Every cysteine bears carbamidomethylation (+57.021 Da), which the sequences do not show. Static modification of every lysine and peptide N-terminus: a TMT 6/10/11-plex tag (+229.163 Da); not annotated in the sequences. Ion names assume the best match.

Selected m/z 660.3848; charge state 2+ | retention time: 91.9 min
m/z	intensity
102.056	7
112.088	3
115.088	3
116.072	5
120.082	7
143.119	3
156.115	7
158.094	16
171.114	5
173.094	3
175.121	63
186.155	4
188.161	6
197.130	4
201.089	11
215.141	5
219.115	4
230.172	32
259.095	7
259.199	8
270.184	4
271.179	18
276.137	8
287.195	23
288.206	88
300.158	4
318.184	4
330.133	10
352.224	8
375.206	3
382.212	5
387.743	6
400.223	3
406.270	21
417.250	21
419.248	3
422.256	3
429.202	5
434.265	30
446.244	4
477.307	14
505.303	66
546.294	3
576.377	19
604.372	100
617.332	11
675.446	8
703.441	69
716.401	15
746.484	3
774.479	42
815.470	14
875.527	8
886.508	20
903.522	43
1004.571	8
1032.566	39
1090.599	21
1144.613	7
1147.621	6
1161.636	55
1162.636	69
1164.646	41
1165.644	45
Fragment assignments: [(175.121, "y(1)"), (288.206, "y(2)"), (417.250, "y(3)"), (546.294, "y(4)"), (617.332, "y(5)"), (716.401, "y(6)"), (815.470, "y(7)"), (886.508, "y(8)"), (287.195, "b(1)"), (434.265, "b(2)"), (505.303, "b(3)"), (604.372, "b(4)"), (703.441, "b(5)"), (774.479, "b(6)"), (903.522, "b(7)"), (1032.566, "b(8)"), (158.094, "y(1)-NH3"), (271.179, "y(2)-NH3"), (400.223, "y(3)-NH3"), (259.199, "a(1)"), (406.270, "a(2)"), (477.307, "a(3)"), (576.377, "a(4)"), (675.446, "a(5)"), (746.484, "a(6)"), (875.527, "a(7)"), (1004.571, "a(8)"), (143.119, "int(AV-CO)"), (171.114, "int(AV)"), (173.094, "int(AE-CO)"), (201.089, "int(AE)"), (219.115, "int(FA)"), (259.095, "int(EE)"), (270.184, "int(AVV)"), (300.158, "int(VAE)"), (318.184, "int(FAV)"), (330.133, "int(AEE)"), (429.202, "int(VAEE)"), (102.056, "imm E"), (112.088, "imm R-NH3"), (120.082, "imm F"), (230.172, "whole tag")]
Peptide candidates:
- GFAVVAEEIR (99%)
Bonds covered: 9 of 9 | Measured neutral mass: 1318.755 Da

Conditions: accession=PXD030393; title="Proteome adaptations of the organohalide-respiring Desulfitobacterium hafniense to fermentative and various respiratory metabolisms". Species: Desulfitobacterium hafniense DCB-2. The enzyme used for digestion was trypsin. The mass spectrometer used was Orbitrap Fusion Lumos, with HCD as the fragmentation method.